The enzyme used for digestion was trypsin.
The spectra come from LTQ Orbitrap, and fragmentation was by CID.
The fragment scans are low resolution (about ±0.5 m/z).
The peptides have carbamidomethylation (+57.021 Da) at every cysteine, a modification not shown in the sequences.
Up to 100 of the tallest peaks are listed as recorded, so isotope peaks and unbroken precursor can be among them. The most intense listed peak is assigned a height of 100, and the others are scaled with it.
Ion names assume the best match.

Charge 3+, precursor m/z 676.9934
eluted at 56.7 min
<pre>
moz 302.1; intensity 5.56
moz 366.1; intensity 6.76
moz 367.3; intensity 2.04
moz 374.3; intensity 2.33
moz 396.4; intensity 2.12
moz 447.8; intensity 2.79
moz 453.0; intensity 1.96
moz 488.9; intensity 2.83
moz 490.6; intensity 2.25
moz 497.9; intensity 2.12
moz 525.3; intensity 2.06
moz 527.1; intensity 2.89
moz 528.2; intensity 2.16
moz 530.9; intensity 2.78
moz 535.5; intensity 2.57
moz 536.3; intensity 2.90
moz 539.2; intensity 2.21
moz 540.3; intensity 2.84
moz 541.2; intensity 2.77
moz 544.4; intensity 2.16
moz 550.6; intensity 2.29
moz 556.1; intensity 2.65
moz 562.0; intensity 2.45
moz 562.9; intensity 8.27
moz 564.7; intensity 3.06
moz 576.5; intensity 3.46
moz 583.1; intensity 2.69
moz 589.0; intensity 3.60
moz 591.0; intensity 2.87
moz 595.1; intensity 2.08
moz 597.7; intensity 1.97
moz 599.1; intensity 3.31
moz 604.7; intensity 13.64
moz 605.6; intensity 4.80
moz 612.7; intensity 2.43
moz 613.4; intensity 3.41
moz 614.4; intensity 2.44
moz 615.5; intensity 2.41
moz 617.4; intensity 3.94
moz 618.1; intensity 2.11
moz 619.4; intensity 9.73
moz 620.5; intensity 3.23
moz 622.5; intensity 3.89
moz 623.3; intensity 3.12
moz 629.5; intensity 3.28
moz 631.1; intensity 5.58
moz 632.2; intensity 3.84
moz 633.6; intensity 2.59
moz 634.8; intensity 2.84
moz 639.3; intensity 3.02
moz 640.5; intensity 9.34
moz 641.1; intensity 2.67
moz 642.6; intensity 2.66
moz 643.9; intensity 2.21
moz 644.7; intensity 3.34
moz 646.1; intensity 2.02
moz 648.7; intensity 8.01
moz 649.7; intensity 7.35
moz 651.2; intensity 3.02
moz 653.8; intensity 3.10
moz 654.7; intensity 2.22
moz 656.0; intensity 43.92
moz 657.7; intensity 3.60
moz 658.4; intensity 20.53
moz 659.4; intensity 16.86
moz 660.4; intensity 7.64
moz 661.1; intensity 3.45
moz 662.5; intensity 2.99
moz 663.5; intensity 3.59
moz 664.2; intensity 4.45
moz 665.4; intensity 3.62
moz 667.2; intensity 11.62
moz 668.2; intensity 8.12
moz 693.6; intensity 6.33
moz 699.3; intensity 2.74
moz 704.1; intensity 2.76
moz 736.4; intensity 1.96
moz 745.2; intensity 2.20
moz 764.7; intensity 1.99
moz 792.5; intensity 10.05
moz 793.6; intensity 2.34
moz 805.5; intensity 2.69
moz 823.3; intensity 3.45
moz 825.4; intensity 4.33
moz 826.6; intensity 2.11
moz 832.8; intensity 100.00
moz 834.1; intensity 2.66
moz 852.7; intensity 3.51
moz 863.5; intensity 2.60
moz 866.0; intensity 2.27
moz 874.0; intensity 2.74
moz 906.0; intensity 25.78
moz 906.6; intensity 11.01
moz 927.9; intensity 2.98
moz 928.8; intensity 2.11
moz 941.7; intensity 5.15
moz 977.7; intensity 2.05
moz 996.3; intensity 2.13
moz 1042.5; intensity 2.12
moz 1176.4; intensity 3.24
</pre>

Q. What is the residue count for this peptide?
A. Residue count: 17.

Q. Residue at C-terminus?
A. Residue: arginine (R).

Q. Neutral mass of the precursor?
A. 2027.958 Da, found by subtracting 1.00728 from the m/z and multiplying the difference by 3.

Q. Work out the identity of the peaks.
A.
b10^2: 562.9
y15^3: 604.7
b11^2: 619.4
y6: 792.5
y6+i: 793.6
b7: 825.4
b7+i: 826.6
y14^2: 832.8
y15^2: 906.0

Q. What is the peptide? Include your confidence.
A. M[Oxidation]AM[Oxidation]PYQAIDALVAYFHR
Confidence in the match: very high
Other candidates: none